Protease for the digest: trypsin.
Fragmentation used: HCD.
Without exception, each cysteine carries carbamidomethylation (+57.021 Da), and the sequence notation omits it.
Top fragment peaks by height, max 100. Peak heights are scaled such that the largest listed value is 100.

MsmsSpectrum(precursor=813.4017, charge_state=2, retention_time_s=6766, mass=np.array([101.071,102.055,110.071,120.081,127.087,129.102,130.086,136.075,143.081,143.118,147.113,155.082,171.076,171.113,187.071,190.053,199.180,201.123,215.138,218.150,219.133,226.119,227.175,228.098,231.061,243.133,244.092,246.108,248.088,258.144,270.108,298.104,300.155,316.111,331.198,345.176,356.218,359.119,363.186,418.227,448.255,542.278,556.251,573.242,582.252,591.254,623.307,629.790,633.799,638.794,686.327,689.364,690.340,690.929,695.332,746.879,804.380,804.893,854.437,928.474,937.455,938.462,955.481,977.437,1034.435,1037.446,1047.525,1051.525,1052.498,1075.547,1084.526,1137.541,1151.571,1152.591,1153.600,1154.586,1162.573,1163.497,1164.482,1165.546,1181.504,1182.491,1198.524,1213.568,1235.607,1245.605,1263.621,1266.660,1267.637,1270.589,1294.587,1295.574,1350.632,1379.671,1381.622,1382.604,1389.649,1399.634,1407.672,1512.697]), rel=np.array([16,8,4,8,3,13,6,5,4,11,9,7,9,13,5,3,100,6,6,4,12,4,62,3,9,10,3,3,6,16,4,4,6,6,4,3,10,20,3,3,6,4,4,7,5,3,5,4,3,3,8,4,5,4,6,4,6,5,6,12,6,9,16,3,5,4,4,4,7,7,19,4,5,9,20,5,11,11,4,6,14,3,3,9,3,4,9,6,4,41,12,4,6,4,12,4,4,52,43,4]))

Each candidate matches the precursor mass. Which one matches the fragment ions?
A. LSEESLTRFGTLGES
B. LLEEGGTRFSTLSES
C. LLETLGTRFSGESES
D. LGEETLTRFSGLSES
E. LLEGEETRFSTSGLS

E, i.e. LLEGEETRFSTSGLS. Matching b and y ions: 2 for A, 7 for B, 5 for C, 3 for D and 16 for E.

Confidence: 99%
Explained peaks: 102.055 -> imm. E | 120.081 -> imm. F | 143.118 -> int. GL-CO | 171.113 -> int. GL | 187.071 -> int. EG | 199.180 -> a2 | 201.123 -> y2-H2O | 215.138 -> int. LE-CO | 219.133 -> y2 | 227.175 -> b2 | 228.098 -> int. TSG-H2O | 243.133 -> int. LE | 246.108 -> int. TSG | 258.144 -> y3-H2O | 298.104 -> int. EGE-H2O | 300.155 -> int. LEG | 316.111 -> int. EGE | 345.176 -> y4-H2O | 356.218 -> b3 | 363.186 -> y4 | 542.278 -> b5 | 623.307 -> b11-H2O(2+) | 695.332 -> b13-H2O(2+) | 804.893 -> p-NH3(2+) | 854.437 -> y8 | 928.474 -> b8 | 938.462 -> y9-NH3 | 955.481 -> y9 | 1075.547 -> b9 | 1084.526 -> y10 | 1162.573 -> b10 | 1213.568 -> y11 | 1245.605 -> b11-H2O | 1263.621 -> b11 | 1270.589 -> y12 | 1379.671 -> a13 | 1381.622 -> y13-H2O | 1382.604 -> y13-NH3 | 1399.634 -> y13 | 1407.672 -> b13